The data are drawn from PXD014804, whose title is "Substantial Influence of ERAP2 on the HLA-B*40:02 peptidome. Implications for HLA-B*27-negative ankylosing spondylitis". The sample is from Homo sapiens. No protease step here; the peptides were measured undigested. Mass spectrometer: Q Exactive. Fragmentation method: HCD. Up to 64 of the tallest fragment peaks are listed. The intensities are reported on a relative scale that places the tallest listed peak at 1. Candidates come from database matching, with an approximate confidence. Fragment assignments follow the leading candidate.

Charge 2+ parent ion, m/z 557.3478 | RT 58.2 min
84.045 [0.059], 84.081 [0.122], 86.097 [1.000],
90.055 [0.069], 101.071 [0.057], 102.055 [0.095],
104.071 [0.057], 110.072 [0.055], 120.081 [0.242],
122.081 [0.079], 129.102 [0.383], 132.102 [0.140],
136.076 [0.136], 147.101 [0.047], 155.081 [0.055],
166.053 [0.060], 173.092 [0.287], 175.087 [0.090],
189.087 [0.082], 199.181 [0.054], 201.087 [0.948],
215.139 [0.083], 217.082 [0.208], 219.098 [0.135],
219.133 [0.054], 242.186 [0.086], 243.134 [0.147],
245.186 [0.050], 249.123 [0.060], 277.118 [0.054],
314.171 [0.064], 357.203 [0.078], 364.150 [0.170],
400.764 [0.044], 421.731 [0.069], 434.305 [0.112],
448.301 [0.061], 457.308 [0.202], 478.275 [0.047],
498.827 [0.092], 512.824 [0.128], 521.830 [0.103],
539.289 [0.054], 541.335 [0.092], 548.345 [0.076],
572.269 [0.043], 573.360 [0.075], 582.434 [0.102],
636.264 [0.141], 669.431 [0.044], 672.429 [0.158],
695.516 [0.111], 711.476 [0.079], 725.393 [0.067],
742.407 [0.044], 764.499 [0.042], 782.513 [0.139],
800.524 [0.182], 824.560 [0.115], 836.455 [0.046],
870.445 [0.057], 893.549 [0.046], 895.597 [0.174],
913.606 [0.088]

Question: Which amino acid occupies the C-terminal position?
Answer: Alanine [A].

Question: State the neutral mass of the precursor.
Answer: 1112.681 Da. Working: subtract the proton mass 1.00728 from the m/z, then multiply by 2.

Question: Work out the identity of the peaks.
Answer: 90.06: y1 +A | 219.10: y2 +E | 573.36: y5 +KLI | 672.43: y6 +V | 800.52: y7 +K | 400.76: y7^2+ | 913.61: y8 +I | 457.31: y8^2+ | 521.83: y9^2+ +E | 201.09: b2 +AE | 314.17: b3 +I | 541.34: b5 +KV | 669.43: b6 +K | 782.51: b7 +L | 895.60: b8 +I | 448.30: b8^2+ | 512.82: b9^2+ +E | 764.50: b7-H2O | 173.09: a2 | 548.35: precursor-H2O^2+ | 215.14: int. EI-CO | 242.19: int. IK | 243.13: int. EI | 84.05: imm. E-H2O | 84.08: imm. K-NH3 | 86.10: imm. L/I | 102.06: imm. E

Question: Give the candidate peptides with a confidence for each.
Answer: AEIKVKLIEA - 0.99